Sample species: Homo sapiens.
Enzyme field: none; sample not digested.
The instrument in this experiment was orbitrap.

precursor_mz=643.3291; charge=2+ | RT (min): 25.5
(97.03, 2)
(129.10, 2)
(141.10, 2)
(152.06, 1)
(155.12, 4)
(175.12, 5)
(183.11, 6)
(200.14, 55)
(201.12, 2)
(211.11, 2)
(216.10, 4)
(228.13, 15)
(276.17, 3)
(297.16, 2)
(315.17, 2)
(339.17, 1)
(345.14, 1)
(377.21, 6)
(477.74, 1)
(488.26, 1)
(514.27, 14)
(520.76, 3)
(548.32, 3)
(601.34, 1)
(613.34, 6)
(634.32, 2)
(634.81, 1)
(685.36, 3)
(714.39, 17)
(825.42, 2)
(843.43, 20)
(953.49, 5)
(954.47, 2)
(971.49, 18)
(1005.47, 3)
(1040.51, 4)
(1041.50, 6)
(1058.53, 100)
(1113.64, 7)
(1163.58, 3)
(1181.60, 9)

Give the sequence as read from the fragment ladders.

From precursor m/z 643.3291 and charge 2+, the neutral mass comes to 1284.644 Da.

Beginning at water plus a proton (19.018), read the y ions from the C-terminus:
y1 175.12: +156.10 = R
y2 276.17: +101.05 = T
y3 377.21: +101.04 = T
y4 514.27: +137.06 = H
y5 613.34: +99.07 = V
y6 714.39: +101.05 = T
y7 843.43: +129.04 = E
y8 971.49: +128.06 = Q
y9 1058.53: +87.04 = S
Gap from the last y ion to MH+: 227.12 = possibly A + R, or L/I + N, or Q + V (order not shown)

The b-ion series, read from the N-terminus, with a start of 1.007 (one proton):
b2 228.13: +227.12 = possibly A + R, or L/I + N, or Q + V (order not shown)
b3 315.17: +87.04 = S

The steps fix [gap 227.12]SQETVHTTR, where a mass stands for residues that they leave open.

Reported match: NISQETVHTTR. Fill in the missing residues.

NI accounts for the 227.12 gap (calc. 227.127).
Total: 1284.642 Da calculated, 1284.644 Da from the precursor.

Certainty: 99%
Explained peaks: 175.12 = y1, 276.17 = y2, 377.21 = y3, 514.27 = y4, 613.34 = y5, 714.39 = y6, 843.43 = y7, 971.49 = y8, 1058.53 = y9, 228.13 = b2, 315.17 = b3, 825.42 = y7-18, 953.49 = y8-18, 954.47 = y8-17, 477.74 = y8-17^2, 1040.51 = y9-18, 1041.50 = y9-17, 520.76 = y9-18^2, 211.11 = b2-17, 297.16 = b3-18, 200.14 = a2, 634.32 = parent-18^2, 634.81 = parent-17^2, 183.11 = int IS-18, 201.12 = int IS, 216.10 = int SQ, 345.14 = int SQE